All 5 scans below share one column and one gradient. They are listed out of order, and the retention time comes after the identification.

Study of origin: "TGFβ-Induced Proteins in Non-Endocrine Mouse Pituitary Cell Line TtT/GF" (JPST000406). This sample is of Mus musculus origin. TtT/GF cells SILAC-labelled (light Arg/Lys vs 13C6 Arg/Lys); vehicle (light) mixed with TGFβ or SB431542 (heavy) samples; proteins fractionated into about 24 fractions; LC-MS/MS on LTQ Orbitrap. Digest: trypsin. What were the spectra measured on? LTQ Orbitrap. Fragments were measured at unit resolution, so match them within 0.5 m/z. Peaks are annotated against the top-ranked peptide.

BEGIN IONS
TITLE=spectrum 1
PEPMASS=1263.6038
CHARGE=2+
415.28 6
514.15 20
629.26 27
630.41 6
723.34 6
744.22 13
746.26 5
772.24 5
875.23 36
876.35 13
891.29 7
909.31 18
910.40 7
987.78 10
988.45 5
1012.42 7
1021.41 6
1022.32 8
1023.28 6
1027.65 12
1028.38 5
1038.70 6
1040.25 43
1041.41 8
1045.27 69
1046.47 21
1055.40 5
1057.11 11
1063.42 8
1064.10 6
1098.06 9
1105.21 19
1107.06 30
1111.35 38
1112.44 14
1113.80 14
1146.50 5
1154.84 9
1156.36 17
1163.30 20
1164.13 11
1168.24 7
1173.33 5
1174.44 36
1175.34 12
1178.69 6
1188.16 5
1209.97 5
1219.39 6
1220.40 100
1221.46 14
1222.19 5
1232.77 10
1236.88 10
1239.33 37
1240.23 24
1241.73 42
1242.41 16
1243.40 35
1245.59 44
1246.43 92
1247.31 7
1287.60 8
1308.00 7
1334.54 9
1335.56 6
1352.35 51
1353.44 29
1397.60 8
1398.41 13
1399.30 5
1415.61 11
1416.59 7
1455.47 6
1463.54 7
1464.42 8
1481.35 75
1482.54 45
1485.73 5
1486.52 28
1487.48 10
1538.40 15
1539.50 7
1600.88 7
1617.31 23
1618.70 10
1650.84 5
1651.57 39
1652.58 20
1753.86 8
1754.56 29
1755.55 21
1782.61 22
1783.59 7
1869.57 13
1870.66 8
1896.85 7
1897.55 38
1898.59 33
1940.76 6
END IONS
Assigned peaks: y4 = 514.15, y7 +MDD = 875.23, y8 +L = 988.45, y9 +G = 1045.27, y10 +E = 1174.44, y11 +I = 1287.60, y12 +Q = 1415.61, y13 +A = 1486.52, y14 +M = 1617.31, y15 +H = 1754.56, y16 +D = 1869.57, y17 +A = 1940.76, y18++ +N = 1027.65, y19++ +A = 1063.42, y20++ +S = 1107.06, y21++ +L = 1163.30, b8 = 772.24, b9 +H = 909.31, b10 +M = 1040.25, b11 +A = 1111.35, b12 +Q = 1239.33, b13 +I = 1352.35, b14 +E = 1481.35, b15 +G = 1538.40, b16 +L = 1651.57, b17 +M = 1782.61, b18 +D = 1897.55, b21++ +DVD = 1113.80, y10-H2O = 1156.36, y12-NH3 = 1398.41, b9-H2O = 891.29, b10-H2O = 1022.32, b12-NH3 = 1222.19, b13-H2O = 1334.54, b14-H2O = 1463.54, b14-NH3 = 1464.42, a10 = 1012.42, y5 or a7 = 629.26, y6 or a8 = 744.22, y7 13C = 876.35, b9 13C = 910.40, b10 13C = 1041.41, y9 13C = 1046.47, b11 13C = 1112.44, y10 13C = 1175.34, b12 13C = 1240.23, b13-H2O 13C = 1335.56, b13 13C = 1353.44, y12-NH3 13C = 1399.30, y12 13C = 1416.59, b14 13C = 1482.54, y13 13C = 1487.48, b15 13C = 1539.50, b16 13C = 1652.58, y15 13C = 1755.55, b17 13C = 1783.59, y16 13C = 1870.66, b18 13C = 1898.59
Candidates, best first:
  TVLSANADHMAQIEGLMDDVDFK(+6) | very high, 99%
tR = 91.5 min

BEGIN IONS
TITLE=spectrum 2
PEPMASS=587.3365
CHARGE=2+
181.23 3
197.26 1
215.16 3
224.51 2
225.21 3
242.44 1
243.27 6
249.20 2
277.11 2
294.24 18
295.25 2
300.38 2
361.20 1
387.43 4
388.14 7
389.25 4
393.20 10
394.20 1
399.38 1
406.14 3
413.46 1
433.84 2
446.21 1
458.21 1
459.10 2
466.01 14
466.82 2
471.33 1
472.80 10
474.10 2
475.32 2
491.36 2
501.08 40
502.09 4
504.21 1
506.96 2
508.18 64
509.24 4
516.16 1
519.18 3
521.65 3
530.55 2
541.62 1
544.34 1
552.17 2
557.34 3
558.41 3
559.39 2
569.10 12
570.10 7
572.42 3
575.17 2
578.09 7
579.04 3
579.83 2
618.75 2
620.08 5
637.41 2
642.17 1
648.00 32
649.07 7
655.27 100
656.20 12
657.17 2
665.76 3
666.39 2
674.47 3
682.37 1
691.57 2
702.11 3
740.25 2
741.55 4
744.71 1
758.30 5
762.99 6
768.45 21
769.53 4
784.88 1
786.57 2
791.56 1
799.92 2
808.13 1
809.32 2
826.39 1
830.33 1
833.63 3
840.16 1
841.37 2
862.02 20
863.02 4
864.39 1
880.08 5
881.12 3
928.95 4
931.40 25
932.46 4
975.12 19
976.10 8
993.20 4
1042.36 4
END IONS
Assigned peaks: y1 +R(+6) = 181.23, y2 +L = 294.24, y3 +V = 393.20, y4 +D = 508.18, y5 +F = 655.27, y6 +L = 768.45, y7 +Y = 931.40, y7++ = 466.01, b3 +ELY = 406.14, b4 +L = 519.18, y2-NH3 = 277.11, y5-H2O = 637.41, b3-H2O = 388.14, b4-H2O = 501.08, a2 = 215.16, y3 13C = 394.20, b4-H2O 13C = 502.09, y4 13C = 509.24, y5 13C = 656.20, y6 13C = 769.53, y7 13C = 932.46
Candidates, best first:
  ELYLFDVLR(+6) | very high, 99%
tR = 97.4 min

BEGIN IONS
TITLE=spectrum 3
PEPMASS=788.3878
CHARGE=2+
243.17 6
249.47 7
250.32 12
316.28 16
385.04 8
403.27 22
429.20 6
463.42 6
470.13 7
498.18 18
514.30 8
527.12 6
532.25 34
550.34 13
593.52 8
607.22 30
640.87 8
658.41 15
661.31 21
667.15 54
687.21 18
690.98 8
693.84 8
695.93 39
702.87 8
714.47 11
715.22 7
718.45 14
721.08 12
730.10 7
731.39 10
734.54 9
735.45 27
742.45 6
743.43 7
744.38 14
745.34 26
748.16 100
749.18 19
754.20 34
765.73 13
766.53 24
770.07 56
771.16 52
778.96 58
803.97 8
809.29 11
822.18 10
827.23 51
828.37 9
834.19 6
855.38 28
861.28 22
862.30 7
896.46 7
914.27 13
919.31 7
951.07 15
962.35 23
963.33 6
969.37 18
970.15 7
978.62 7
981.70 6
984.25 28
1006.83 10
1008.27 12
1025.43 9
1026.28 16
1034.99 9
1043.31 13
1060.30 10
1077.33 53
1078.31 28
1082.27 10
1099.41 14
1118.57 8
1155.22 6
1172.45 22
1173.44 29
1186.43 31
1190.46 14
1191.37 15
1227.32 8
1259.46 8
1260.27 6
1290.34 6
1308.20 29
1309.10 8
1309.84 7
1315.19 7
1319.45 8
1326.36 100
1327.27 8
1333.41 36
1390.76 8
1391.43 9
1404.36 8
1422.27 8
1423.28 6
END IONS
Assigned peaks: y6 = 607.22, y7 +F = 754.20, y8 +T = 855.38, y9 +E = 984.25, y10 +D = 1099.41, y11 +S = 1186.43, y11++ = 593.52, y12 +F = 1333.41, y12++ = 667.15, b6 = 721.08, b7 +T = 822.18, b8 +F = 969.37, b9 +G = 1026.28, b11 +SN = 1227.32, b12 +V = 1326.36, b9-H2O = 1008.27, p-H2O++ = 778.96, b12 13C = 1327.27
Candidates, best first:
  LEFSDETFGSNVPK(+6) | very high, 99%
tR = 63.1 min

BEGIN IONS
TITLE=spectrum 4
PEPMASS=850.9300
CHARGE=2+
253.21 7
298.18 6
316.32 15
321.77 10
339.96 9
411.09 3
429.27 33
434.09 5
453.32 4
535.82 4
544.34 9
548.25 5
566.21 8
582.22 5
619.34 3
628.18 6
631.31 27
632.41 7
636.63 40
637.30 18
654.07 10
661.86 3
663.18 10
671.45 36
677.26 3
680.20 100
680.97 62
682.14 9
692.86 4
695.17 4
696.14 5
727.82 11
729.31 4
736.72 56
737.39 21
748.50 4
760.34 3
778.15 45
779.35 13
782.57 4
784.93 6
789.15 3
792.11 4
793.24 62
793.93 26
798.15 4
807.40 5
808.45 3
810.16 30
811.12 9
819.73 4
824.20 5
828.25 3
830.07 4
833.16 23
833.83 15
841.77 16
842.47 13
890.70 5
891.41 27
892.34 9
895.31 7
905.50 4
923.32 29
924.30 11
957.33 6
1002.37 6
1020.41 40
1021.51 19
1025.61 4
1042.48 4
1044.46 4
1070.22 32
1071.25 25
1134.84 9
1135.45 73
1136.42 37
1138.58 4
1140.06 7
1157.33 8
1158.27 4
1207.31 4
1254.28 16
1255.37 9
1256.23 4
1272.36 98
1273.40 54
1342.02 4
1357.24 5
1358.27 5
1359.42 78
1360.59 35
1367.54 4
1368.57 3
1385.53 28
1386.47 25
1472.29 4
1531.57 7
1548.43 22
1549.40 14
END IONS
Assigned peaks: y2 +YK(+6) = 316.32, y4 +DI = 544.34, y5 +S = 631.31, y6 +F = 778.15, y7 +L = 891.41, y8 +E = 1020.41, y9 +D = 1135.45, y11 +SH = 1359.42, y11++ = 680.20, y12++ +I = 736.72, y13++ +L = 793.24, b5 = 566.21, b7 +DE = 810.16, b8 +L = 923.32, b9 +F = 1070.22, b10 +S = 1157.33, b12 +DI = 1385.53, b13 +Y = 1548.43, y2-H2O = 298.18, y6-H2O = 760.34, y8-H2O = 1002.37, y12-H2O++ = 727.82, b5-H2O = 548.25, b6-H2O = 663.18, b7-H2O = 792.11, b12-H2O = 1367.54, a8 = 895.31, a9 = 1042.48, y3 or b4 = 429.27, y10++ or b11++ = 636.63, y10 or b11 = 1272.36, p-H2O++ = 841.77, y5 13C = 632.41, b7 13C = 811.12, y7 13C = 892.34, b8 13C = 924.30, y8 13C = 1021.51, b9 13C = 1071.25, y9 13C = 1136.42, b10 13C = 1158.27, y11 13C = 1360.59, b12-H2O 13C = 1368.57, b12 13C = 1386.47, b13 13C = 1549.40
Candidates, best first:
  DLISHDELFSDIYK(+6) | very high, 99%
tR = 77.8 min

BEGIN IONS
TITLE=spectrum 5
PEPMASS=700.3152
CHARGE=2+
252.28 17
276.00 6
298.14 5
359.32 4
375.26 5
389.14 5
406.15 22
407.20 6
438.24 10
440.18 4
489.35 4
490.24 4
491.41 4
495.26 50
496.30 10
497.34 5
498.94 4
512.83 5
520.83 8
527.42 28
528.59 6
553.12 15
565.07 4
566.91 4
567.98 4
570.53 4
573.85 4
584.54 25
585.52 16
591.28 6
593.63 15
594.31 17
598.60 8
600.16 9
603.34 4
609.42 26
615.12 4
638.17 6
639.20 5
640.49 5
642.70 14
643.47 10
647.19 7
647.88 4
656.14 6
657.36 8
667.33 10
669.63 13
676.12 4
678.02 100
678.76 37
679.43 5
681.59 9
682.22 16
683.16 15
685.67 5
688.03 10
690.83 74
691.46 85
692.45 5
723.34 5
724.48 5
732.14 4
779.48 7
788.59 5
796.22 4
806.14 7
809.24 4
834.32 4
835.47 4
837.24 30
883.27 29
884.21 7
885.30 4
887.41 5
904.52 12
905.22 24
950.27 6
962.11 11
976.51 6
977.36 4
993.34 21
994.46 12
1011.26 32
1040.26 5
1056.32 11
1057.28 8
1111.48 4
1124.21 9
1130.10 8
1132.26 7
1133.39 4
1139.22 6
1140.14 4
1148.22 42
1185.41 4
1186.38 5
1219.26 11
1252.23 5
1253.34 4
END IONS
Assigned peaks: y2 +AR(+6) = 252.28, y3 +W = 438.24, y4 +G = 495.26, y5 +V = 594.31, y6 +E = 723.34, y7 +C(cam) = 883.27, y8 +Q = 1011.26, y9 +I = 1124.21, y10++ +C(cam) = 642.70, b2 +DC(cam) = 276.00, b3 +I = 389.14, b6 +QC(cam)E = 806.14, b7 +V = 905.22, b8 +G = 962.11, b9 +W = 1148.22, b10 +A = 1219.26, y8-H2O = 993.34, b4-H2O = 498.94, p-H2O++ = 691.46, y4 13C = 496.30, y7 13C = 884.21, y8-H2O 13C = 994.46
Candidates, best first:
  DC(cam)IQC(cam)EVGWAR(+6) | very high, 99%
tR = 57.2 min